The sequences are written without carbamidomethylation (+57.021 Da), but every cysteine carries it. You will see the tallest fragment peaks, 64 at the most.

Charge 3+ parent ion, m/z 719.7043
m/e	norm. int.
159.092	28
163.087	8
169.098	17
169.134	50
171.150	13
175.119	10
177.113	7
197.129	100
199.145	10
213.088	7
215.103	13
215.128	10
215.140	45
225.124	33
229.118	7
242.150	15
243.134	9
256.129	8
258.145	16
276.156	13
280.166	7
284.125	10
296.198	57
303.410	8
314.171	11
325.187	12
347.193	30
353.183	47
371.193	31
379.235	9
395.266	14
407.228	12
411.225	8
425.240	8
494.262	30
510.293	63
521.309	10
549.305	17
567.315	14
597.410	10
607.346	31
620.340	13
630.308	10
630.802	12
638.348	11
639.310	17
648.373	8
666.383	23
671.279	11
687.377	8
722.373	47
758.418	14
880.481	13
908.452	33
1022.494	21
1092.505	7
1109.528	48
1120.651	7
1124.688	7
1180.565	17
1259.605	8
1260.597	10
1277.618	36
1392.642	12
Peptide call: EIQPVVVDPASNWDLFAEK
Assignment confidence: 99%
Close rivals: -
Monoisotopic mass: 2156.0790 Da; Error: +5.6 ppm; Bonds covered: 15 of 18; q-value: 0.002; Source protein: Urea ABC transporter, urea binding protein UrtA (urtA, A0A0S4KYR4); Position in protein: 103-121; Taxon: Candidatus Nitrospira; Precursor neutral mass: 2156.091 Da; Order not shown by the fragments: E1-I2, P4-V5, E18-K19
Explained peaks:
ion	m/z
int(PV)	197.129
int(PVVVD)	510.293
int(PVV)	296.198
int(PV-CO)	169.134
y(9)	1109.528
b(3)-H2O	353.183
y(6)	722.373
a(2)	215.140
y(11)	1277.618
y(7)	908.452
b(2)-H2O	225.124
b(3)	371.193
y(5)	607.346
y(3)	347.193
y(4)	494.262
imm. W	159.092
b(6)	666.383
y(8)	1022.494
b(5)-H2O	549.305
y(11)(2+)	639.310
int(PA)	169.098
y(10)	1180.565
y(2)-H2O	258.145
int(IQ)	242.150
b(5)	567.315
int(PVVV)	395.266
y(2)	276.156
int(VV-CO)	171.150
int(VD)	215.103
b(8)	880.481
y(12)	1392.642
y(11)-NH3(2+)	630.802
int(QPV)	325.187
int(VVD)	314.171
int(PASNWD)	671.279
y(11)-H2O(2+)	630.308
int(DPA)	284.125
y(11)-NH3	1260.597
int(VV)	199.145
b(2)	243.134
int(VVDP)	411.225
int(PAS)	256.129
y(11)-H2O	1259.605
b(6)-H2O	648.373
int(DP)	213.088
int(DL)	229.118
y(9)-NH3	1092.505

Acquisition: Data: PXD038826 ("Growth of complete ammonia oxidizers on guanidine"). Organism: Candidatus Nitrospira inopinata. Protease for the digest: trypsin. Mass spectrometer: Q Exactive HF. Fragmentation method: HCD.